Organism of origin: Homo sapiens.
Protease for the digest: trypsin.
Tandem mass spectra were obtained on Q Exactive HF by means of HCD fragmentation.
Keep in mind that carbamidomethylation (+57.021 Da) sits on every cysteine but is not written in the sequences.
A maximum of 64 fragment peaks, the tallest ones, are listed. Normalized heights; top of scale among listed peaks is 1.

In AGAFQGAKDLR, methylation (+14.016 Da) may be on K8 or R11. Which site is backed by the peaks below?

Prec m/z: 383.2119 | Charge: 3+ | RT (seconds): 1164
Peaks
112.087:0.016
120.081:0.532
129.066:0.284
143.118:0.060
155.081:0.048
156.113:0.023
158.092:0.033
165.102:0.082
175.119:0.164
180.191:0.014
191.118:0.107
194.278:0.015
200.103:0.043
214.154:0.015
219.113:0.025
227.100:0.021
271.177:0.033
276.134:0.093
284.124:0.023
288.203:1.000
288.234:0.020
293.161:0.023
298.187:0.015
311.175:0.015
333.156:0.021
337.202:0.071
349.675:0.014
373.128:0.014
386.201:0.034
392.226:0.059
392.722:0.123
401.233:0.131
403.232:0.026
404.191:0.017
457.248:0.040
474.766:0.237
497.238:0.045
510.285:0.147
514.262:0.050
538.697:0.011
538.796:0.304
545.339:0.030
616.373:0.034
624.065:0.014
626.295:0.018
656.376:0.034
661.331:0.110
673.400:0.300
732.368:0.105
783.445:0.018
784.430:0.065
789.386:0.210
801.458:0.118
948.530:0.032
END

The site that agrees with y1 at 175.119, y2 at 288.203 and y3 at 403.232 is K8 and not R11. The modification is located at K8, i.e. AGAFQGAK[Methyl]DLR.

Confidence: good, 90%
Annotation: 112.087 is imm R-NH3, 120.081 is imm F, 129.066 is b2, 158.092 is y1-NH3, 175.119 is y1, 191.118 is internal AF-CO, 200.103 is b3, 214.154 is internal AK[Methyl], 219.113 is internal AF, 271.177 is y2-NH3, 276.134 is internal FQ, 288.203 is y2, 333.156 is internal FQG, 337.202 is y6(2+), 386.201 is y3-NH3, 392.226 is y7-H2O(2+), 392.722 is y7-NH3(2+), 401.233 is y7(2+), 403.232 is y3, 404.191 is internal GAFQ, 474.766 is y8(2+), 510.285 is y9(2+), 538.796 is y10(2+), 545.339 is y4, 616.373 is y5, 656.376 is y6-NH3, 673.400 is y6, 783.445 is y7-H2O, 784.430 is y7-NH3, 801.458 is y7, 948.530 is y8